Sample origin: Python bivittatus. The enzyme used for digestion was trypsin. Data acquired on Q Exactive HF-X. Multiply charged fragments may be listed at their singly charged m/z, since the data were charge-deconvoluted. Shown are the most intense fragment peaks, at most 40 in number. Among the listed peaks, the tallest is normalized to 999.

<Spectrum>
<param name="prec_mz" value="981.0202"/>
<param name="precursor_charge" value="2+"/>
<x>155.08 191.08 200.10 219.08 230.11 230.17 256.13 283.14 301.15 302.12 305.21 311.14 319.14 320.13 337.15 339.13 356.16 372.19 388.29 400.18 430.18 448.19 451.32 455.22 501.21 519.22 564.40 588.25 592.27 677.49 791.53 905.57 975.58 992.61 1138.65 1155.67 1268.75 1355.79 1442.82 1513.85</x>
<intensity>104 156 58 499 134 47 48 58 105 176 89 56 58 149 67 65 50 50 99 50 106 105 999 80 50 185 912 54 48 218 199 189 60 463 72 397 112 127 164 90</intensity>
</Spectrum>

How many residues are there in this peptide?
Peptide length = 15 residues.

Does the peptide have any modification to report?
Yes: oxidation on M1 and a TMTpro tag on K15.

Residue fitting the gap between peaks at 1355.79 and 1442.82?
Peak-to-peak difference 87.03; matches serine (S), residue mass 87.03.

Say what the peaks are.
451.32 is y1 +K(+304.21) | 564.40 is y2 +L | 677.49 is y3 +I | 791.53 is y4 +N | 905.57 is y5 +N | 992.61 is y6 +S | 1155.67 is y7 +Y | 1268.75 is y8 +L | 1355.79 is y9 +S | 1442.82 is y10 +S | 1513.85 is y11 +A | 219.08 is b2 +M(+15.99)A | 320.13 is b3 +T | 448.19 is b4 +Q | 519.22 is b5 +A | 975.58 is y6-NH3 | 1138.65 is y7-NH3 | 155.08 is b2-CH4SO | 256.13 is b3-CH4SO | 302.12 is b3-H2O | 430.18 is b4-H2O | 455.22 is b5-CH4SO | 501.21 is b5-H2O | 588.25 is b6-H2O | 191.08 is a2 | 200.10 is int. QA | 230.11 is int. TQ | 283.14 is int. ATQ-H2O | 301.15 is int. ATQ | 372.19 is int. ATQA | 305.21 is intact tag

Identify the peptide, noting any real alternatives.
M(+15.99)ATQASSLYSNNILK(+304.21), almost certain, 99%

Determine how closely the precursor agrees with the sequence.
Against the calculated m/z of 981.0203, the error is -0.1 ppm.

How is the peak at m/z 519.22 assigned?
m/z 519.22 is identified as b5, representing the first 5 residues (MATQA), charge 1+.